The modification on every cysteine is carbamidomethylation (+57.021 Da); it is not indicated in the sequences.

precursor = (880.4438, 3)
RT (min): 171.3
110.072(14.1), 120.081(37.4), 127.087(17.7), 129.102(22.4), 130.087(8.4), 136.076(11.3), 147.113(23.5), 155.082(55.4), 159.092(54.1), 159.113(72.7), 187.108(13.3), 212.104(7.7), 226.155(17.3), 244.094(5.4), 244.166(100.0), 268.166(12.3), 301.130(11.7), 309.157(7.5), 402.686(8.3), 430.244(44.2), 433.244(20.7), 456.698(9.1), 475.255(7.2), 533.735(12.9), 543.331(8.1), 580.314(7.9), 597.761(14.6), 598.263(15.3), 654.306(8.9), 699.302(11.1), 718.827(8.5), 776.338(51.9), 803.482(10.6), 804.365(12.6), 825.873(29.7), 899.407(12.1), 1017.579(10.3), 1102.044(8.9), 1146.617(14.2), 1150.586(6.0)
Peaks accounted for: 147.113 = y(1) +K; 244.166 = y(2) +P; 430.244 = y(3) +W; 543.331 = y(4) +L; 803.482 = y(6) +FL; 1017.579 = y(8) +DV; 1146.617 = y(9) +E; 187.108 = b(2) +SV; 129.102 = y(1)-H2O; 130.087 = y(1)-NH3; 226.155 = y(2)-H2O; 159.113 = a(2); 127.087 = internal-PG-CO; 155.082 = internal-PG; 212.104 = internal-GPG; 244.094 = internal-DQ; 309.157 = internal-PGPG; 475.255 = internal-DVFL; 110.072 = imm. H; 120.081 = imm. F; 159.092 = imm. W
Interpretation: SVPGPGGAETHFDQLEDVFLLWPK
Probability correct: 90%
Calculated monoisotopic mass: 2638.3068 Da; Error: +1.1 ppm; Explained intensity: 67%; Source protein: Semaphorin-3G (SEMA3G, Q9NS98); Position in protein: 295-318; Taxon: Homo sapiens; Precursor neutral mass: 2638.310 Da; Residues whose order the peaks leave open: S1-V2, P3-L15, D17-V18, F19-L20

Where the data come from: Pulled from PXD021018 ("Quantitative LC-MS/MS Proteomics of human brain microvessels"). The sample originates from Homo sapiens. Sample conditions: material: brain microvessels; extract: tryptic peptides (FASP). Proteins were cut into peptides with trypsin. Precursors were fragmented using HCD; instrument: Q Exactive HF.